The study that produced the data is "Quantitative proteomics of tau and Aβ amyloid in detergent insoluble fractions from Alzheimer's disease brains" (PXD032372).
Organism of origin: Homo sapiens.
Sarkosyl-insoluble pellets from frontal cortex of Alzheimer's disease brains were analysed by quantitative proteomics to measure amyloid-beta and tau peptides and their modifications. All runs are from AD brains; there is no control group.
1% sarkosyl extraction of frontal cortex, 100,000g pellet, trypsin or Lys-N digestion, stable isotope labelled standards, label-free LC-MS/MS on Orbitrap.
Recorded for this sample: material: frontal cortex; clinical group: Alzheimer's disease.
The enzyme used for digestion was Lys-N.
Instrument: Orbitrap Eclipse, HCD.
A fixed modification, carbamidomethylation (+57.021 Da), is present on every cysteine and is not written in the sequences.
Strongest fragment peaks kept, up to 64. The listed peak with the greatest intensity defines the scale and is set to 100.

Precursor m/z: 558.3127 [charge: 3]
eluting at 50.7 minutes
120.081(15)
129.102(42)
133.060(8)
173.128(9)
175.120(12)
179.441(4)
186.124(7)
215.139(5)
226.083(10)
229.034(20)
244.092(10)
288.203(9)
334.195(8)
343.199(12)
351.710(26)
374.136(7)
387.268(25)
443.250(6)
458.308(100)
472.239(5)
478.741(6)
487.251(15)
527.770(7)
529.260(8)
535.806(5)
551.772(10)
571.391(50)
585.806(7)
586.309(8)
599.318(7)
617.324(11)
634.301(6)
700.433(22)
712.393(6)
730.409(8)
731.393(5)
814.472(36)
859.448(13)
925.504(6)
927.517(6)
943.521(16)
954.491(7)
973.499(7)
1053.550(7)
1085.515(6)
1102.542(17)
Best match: KGKESSIENEIAVLR
Match confidence: secure, 99%
Precursor mass error: +0.4 ppm
Intensity explained: 64%
Cleavages seen: 10 of 14
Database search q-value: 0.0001
From protein: Calcium/calmodulin-dependent protein kinase type 1D (CAMK1D, Q8IU85)
Measured neutral mass: 1671.916 Da
Order not shown by the fragments: K1-G2, K3-S6
Peaks accounted for:
y1	175.120
b2	186.124
int. EN-H2O	226.083
int. EN	244.092
y2	288.203
y3	387.268
y4	458.308
b9-NH3++	478.741
b9++	487.251
b10++	551.772
y5	571.391
b6-H2O	599.318
b6	617.324
y6	700.433
b7-H2O	712.393
b7	730.409
y7	814.472
b8	859.448
y8-H2O	925.504
y8	943.521
b9	973.499
b10-NH3	1085.515
b10	1102.542